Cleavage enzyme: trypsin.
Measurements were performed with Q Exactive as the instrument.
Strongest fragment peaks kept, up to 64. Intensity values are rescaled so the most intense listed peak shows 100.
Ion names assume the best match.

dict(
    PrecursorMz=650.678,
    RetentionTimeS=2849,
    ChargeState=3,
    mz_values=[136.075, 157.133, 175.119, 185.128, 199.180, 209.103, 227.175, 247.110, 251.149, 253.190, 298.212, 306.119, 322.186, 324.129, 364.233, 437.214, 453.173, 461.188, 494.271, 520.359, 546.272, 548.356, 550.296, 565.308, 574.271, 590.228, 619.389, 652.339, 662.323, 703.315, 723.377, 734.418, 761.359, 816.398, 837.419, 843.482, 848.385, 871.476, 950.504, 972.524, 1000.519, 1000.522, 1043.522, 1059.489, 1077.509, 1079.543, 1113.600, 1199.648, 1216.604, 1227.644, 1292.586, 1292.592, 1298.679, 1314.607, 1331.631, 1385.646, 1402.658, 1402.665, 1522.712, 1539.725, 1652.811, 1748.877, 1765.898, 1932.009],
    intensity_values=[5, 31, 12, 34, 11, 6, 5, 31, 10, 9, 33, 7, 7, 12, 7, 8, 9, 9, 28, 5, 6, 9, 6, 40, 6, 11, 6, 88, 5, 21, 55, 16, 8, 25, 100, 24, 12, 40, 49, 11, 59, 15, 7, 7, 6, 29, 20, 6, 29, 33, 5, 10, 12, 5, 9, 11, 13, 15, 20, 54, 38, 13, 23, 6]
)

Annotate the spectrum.
  175.119 y1 +R
  494.271 y4 +FTA
  565.308 y5 +A
  652.339 y6 +S
  723.377 y7 +A
  837.419 y8 +N
  950.504 y9 +L
  1079.543 y10 +E
  1216.604 y11 +H
  1331.631 y12 +D
  1402.665 y13 +A
  1539.725 y14 +H
  1652.811 y15 +L
  1765.898 y16 +I
  185.128 b2 +AL
  298.212 b3 +I
  548.356 b5 +LH
  619.389 b6 +A
  734.418 b7 +D
  871.476 b8 +H
  1000.522 b9 +E
  1113.600 b10 +L
  1227.644 b11 +N
  1298.679 b12 +A
  1314.607 y12-NH3
  1385.646 y13-NH3
  1522.712 y14-NH3
  761.359 y14-H2O++
  1748.877 y16-NH3
  157.133 a2
  520.359 a5
  843.482 a8
  972.524 a9
  1199.648 a11
  199.180 internal-LI-CO
  209.103 internal-HA
  227.175 internal-LI
  251.149 internal-LH
  322.186 internal-LHA
  324.129 internal-HAD
  364.233 internal-ILH
  437.214 internal-LHAD
  453.173 internal-ADHE
  461.188 internal-HADH

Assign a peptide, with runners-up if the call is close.
ALILHADHELNASAFTAR - 99%